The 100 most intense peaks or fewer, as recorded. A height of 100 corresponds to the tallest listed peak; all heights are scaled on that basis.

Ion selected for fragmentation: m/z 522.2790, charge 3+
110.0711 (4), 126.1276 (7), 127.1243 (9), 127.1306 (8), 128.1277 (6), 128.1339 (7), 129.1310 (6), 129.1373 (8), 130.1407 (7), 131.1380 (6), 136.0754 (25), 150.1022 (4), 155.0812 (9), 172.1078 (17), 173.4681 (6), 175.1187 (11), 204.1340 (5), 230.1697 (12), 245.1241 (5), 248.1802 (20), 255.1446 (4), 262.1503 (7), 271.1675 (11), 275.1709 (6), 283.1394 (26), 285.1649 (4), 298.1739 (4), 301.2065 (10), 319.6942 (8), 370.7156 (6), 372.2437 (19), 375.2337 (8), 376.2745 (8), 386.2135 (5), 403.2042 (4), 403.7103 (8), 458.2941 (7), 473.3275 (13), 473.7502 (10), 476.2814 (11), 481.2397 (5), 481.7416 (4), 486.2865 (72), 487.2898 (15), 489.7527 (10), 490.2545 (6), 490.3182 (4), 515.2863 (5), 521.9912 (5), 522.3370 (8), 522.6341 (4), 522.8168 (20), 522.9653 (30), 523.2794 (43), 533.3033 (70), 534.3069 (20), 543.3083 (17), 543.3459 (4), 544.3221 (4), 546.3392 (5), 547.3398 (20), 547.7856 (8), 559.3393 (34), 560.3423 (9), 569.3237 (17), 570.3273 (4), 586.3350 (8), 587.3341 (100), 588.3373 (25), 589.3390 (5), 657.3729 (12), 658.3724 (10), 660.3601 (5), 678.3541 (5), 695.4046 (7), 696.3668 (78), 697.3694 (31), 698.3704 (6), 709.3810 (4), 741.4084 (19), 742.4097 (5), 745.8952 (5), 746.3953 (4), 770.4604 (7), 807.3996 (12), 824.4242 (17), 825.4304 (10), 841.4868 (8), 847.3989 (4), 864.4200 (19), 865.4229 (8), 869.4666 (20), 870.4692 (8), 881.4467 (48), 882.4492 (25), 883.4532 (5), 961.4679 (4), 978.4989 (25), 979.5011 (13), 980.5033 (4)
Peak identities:
ion	m/z
b4	587.3341
y6	696.3668
b3	486.2865
y5	533.3033
y8	881.4467
a4	559.3393
y6 isotope	697.3694
int. PGQ	283.1394
immonium Y	136.0754
y9	978.4989
b4 isotope	588.3373
y8 isotope	882.4492
b7	869.4666
y5 isotope	534.3069
y8-NH3	864.4200
b2	372.2437
b6	741.4084
b4-H2O	569.3237
y7	824.4242
b3 isotope	487.2898
y9 isotope	979.5011
intact tag	230.1697
y7-NH3	807.3996
y1	175.1187
y4	476.2814
b1	301.2065
y9++	489.7527
y7 isotope	825.4304
a4 isotope	560.3423
int. PG	155.0812
reporter ion	127.1243
reporter ion	129.1373
b7 isotope	870.4692
y3	375.2337
reporter ion	127.1306
y8-NH3 isotope	865.4229
y7-H2O++	403.7103
a3	458.2941
reporter ion	128.1339
reporter ion	126.1276
y2	262.1503
reporter ion	130.1407
reporter ion	131.1380
reporter ion	128.1277
reporter ion	129.1310
y9++ isotope	490.2545
y6 2nd isotope	698.3704
b6 isotope	742.4097
b4 2nd isotope	589.3390
y9-NH3++	481.2397
y2-NH3	245.1241
y6-H2O	678.3541
y8 2nd isotope	883.4532
y9-NH3++ isotope	481.7416
b4-H2O isotope	570.3273
y9-NH3	961.4679
y9 2nd isotope	980.5033
Peptide: (+229.16)-AANTPGQYGTLSR, 0.99
Formula: C64[13C]4H110N19[15N]O22 | Precursor mass error: -3.6 ppm | Intensity explained: 72% | From protein: Uncharacterized protein (CTHT_0007650, G0RYR7) | Taxon: Chaetomium thermophilum | Precursor neutral mass: 1563.815 Da

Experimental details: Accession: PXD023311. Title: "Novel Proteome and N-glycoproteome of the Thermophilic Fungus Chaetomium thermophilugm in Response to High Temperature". Sample species: Thermochaetoides thermophila. Sample conditions: strain: CGMCC 3.17990; material: mycelium; medium: CCM medium; time: 3 days growth; temperature: 30, 50 and 55 °C mixed in one TMT set; fraction: 13. The proteins underwent trypsin digestion. Instrument: Q Exactive Plus (fragmentation by HCD).